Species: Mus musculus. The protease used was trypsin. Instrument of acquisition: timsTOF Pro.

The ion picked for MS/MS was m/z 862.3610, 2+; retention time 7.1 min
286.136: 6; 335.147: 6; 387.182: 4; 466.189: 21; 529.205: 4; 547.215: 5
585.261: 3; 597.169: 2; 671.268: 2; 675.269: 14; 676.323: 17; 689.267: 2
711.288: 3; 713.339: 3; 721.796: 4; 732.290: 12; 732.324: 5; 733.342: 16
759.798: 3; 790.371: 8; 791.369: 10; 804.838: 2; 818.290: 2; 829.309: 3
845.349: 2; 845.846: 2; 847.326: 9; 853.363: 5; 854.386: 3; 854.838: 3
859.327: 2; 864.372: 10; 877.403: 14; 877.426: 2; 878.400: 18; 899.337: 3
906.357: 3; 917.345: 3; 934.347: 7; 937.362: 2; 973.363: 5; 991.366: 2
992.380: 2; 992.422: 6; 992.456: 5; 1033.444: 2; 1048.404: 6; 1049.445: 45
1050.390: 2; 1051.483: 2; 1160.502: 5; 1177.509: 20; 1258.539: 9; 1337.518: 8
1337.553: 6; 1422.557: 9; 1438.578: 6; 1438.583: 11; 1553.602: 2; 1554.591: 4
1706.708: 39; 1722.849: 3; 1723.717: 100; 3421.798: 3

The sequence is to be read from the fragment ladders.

The 2+ precursor at m/z 862.3610 corresponds to a neutral mass of 1722.707 Da.

y series, read from the C-terminus, starting from water plus a proton (19.018):
y2 335.147: +316.129 = a gap, perhaps C(+57.02) + R
y3 466.189: +131.042 = M
y5 676.323: +210.134 = a gap, perhaps L/I + P
y6 733.342: +57.019 = G
y7 790.371: +57.029 = G
y8 877.403: +87.032 = S
y9 992.422: +115.019 = D
y10 1049.445: +57.023 = G
y11 1177.509: +128.064 = Q
y12 1337.553: +160.044 = C(+57.02)
y13 1438.583: +101.030 = T
y14 1553.602: +115.019 = D
Difference between MH+ and the last y ion: 170.11 = L/I with the terminal +57.02

b ions read from the N-terminal end; the starting point is a proton (1.007):
b2 286.136: +285.129 = a gap, perhaps E + R, or V + W
b3 387.182: +101.046 = T
b4 547.215: +160.033 = C(+57.02)
b5 675.269: +128.054 = Q
b6 732.290: +57.021 = G
b7 847.326: +115.036 = D
b8 934.347: +87.021 = S
b9 991.366: +57.019 = G
b10 1048.404: +57.038 = G
b12 1258.539: +210.135 = a gap, perhaps L/I + P
End of the b ladder to MH+ - H2O: 447.17 = residues left unassigned

That gives [+57.0215]-LDTC[+57.0215]QGDSGG[gap 210.135]M[gap 316.129]; these steps do not settle the rest. L is written for L/I.

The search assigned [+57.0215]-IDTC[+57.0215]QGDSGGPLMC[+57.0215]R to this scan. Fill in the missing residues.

210.135 = PL (calculated 210.137)
316.129 = C[+57.0215]R (calculated 316.132)
Calculated mass 1722.712 Da; observed 1722.707 Da.

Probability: 85%
Annotation:
286.136  b_2
335.147  y_2
387.182  b_3
466.189  y_3
529.205  b_4-H2O
547.215  b_4
675.269  b_5
676.323  y_5
711.288  y_13-NH3++
732.290  b_6
733.342  y_6
790.371  y_7
829.309  b_7-H2O
847.326  b_7
853.363  prec-H2O++
877.403  y_8
906.357  a_8
917.345  b_8-NH3
934.347  b_8
973.363  b_9-H2O
991.366  b_9
992.422  y_9
1048.404  b_10
1049.445  y_10
1160.502  y_11-NH3
1177.509  y_11
1258.539  b_12
1337.553  y_12
1438.583  y_13
1553.602  y_14
1723.717  prec